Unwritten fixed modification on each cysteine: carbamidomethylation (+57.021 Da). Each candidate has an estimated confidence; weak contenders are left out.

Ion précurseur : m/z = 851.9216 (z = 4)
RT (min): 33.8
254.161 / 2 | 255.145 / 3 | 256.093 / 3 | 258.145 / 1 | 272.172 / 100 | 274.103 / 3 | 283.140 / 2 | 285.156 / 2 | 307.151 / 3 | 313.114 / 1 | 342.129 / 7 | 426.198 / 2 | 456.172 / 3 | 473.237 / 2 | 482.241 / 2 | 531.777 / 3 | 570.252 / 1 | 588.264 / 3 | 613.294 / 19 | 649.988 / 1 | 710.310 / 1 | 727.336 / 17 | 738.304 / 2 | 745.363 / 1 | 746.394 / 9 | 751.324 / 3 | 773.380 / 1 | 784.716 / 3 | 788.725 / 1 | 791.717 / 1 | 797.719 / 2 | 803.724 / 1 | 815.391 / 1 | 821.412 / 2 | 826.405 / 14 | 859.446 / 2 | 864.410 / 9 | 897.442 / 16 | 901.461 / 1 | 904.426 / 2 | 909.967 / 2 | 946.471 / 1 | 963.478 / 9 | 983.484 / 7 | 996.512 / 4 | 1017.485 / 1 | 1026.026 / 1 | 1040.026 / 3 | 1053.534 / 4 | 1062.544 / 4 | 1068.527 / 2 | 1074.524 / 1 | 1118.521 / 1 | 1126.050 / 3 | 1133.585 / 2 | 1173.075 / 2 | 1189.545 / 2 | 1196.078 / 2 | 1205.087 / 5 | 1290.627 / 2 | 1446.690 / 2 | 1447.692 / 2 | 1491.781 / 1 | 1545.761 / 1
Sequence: TADGKDYIVVATTRPETM(ox)LGDTGVAVNPEDPR - 0.99
Chemical formula: C144H234N40O53S
Calculated mass: 3403.6566 Da
Share of listed intensity explained: 88%
Cleavages seen: 21 of 31
Protein: Valine--tRNA ligase (valS, B6EMT0)
Position in protein: 210-241
Species: Aliivibrio salmonicida
Stretches of unproven order: T1-K5, T12-R14, P15-E16, P28-D30, P31-R32
Fragment assignments: 272.172 (y2) | 613.294 (y5) | 307.151 (y5++) | 727.336 (y6) | 826.405 (y7) | 897.442 (y8) | 996.512 (y9) | 1053.534 (y10) | 473.237 (b5) | 588.264 (b6) | 751.324 (b7) | 864.410 (b8) | 963.478 (b9) | 482.241 (b9++) | 1062.544 (b10) | 531.777 (b10++) | 1133.585 (b11) | 1491.781 (b14) | 746.394 (b14++) | 859.446 (b16++) | 909.967 (b17++) | 983.484 (b18++) | 1040.026 (b19++) | 1068.527 (b20++) | 1126.050 (b21++) | 784.716 (b22+++) | 1205.087 (b23++) | 803.724 (b23+++) | 254.161 (y2-H2O) | 255.145 (y2-NH3) | 710.310 (y6-NH3) | 570.252 (b6-H2O) | 901.461 (b17-NH3++) | 1196.078 (b23-H2O++) | 256.093 (int(GDT-H2O)) | 258.145 (int(TGV)) | 274.103 (int(GDT)) | 285.156 (int(AVN)) | 342.129 (int(PED)) | 456.172 (int(NPED))

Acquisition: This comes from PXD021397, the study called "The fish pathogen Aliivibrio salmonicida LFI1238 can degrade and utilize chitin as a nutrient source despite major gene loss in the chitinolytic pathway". The sample under study is from Aliivibrio salmonicida LFI1238. Sample conditions: strain: LFI1238; medium: minimal medium with 1% beta-chitin as sole carbon source; time: mid-exponential phase. Enzyme used for proteolysis: trypsin. Data were collected with HCD fragmentation on Q Exactive.